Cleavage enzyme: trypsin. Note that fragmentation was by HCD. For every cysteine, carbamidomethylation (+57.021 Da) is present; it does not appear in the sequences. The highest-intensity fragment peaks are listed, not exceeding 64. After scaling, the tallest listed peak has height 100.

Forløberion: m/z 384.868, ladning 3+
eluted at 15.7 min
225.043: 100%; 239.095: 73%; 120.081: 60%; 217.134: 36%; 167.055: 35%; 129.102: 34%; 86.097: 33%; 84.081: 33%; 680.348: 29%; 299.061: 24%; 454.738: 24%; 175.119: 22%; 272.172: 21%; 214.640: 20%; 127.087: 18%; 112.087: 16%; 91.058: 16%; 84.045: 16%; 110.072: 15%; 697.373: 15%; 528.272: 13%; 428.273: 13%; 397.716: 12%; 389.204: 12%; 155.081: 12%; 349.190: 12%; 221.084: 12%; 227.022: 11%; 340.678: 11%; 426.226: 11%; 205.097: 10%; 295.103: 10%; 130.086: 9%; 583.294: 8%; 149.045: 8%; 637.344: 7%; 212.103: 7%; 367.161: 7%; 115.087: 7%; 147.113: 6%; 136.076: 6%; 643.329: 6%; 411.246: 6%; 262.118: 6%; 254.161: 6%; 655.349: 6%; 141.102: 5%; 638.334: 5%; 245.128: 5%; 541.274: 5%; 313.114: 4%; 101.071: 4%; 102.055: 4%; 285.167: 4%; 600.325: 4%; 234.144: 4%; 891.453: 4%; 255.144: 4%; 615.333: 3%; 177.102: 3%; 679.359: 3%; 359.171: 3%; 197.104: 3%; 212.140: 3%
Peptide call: PFGGPPGDRPR - high, 99%
Modifications: none
Elemental formula: C51H77N17O14
Calculated mass: 1151.5836 Da
Share of listed intensity explained: 41%
Bond coverage: 9 of 10
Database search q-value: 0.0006
Peak annotations: 112.087 imm. R-NH3, 120.081 imm. F, 175.119 y1, 212.103 int. GGP, 214.640 y3 2+, 217.134 a2, 245.128 b2, 254.161 y2-H2O, 255.144 y2-NH3, 262.118 int. FGG, 272.172 y2, 340.678 y6-NH3 2+, 349.190 y6 2+, 359.171 b4, 367.161 int. PPGD, 389.204 y7-NH3 2+, 397.716 y7 2+, 411.246 y3-NH3, 426.226 y8 2+, 428.273 y3, 454.738 y9 2+, 528.272 y10 2+, 583.294 y5-NH3, 600.325 y5, 679.359 y6-H2O, 680.348 y6-NH3, 697.373 y6